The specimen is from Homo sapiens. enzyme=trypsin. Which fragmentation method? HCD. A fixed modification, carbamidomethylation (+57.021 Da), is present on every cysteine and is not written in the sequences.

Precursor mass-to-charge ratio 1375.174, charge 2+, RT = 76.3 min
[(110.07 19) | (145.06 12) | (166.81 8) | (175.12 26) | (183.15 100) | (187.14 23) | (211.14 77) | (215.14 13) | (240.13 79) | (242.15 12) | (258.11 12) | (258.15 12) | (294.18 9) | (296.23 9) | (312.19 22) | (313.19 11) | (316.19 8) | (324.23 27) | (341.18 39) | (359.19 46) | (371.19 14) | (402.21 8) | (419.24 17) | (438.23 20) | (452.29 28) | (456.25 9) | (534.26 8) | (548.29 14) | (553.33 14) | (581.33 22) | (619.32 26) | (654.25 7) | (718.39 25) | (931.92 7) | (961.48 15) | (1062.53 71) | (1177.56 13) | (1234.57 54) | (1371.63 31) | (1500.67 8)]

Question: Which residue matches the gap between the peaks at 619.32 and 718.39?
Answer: A residue mass of 99.07, that of valine (V), matches the observed gap of 99.07.

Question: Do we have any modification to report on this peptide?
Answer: Yes. Mods: carbamylation on the N-terminus.

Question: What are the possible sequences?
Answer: [Carbamyl]-TLTPIIQEYFEHGDTNEVAEMLR (good)

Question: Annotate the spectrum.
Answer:
- 175.12: y1+
- 419.24: y3+
- 548.29: y4+
- 619.32: y5+
- 718.39: y6+
- 961.48: y8+
- 1062.53: y9+
- 1177.56: y10+
- 1234.57: y11+
- 1371.63: y12+
- 1500.67: y13+
- 145.06: b1+
- 258.15: b2+
- 359.19: b3+
- 456.25: b4+
- 402.21: y3-NH3+
- 240.13: b2-H2O+
- 341.18: b3-H2O+
- 438.23: b4-H2O+
- 183.15: internal-PI-CO
- 187.14: internal-LT-CO
- 211.14: internal-PI
- 215.14: internal-LT
- 242.15: internal-IQ
- 258.11: internal-QE
- 294.18: internal-LTP-H2O
- 312.19: internal-LTP
- 324.23: internal-PII
- 371.19: internal-IQE
- 452.29: internal-PIIQ
- 534.26: internal-IQEY
- 581.33: internal-PIIQE
- 110.07: immonium H

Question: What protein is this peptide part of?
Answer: Programmed cell death protein 4 (PDCD4, Q53EL6), residues 167 to 189.

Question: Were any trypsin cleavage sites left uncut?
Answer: None were missed.

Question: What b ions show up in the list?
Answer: b1, b2, b3 and b4.

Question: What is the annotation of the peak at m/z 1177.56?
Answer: The peak at m/z 1177.56 is y10+: the last 10 residues (DTNEVAEMLR), charge 1+.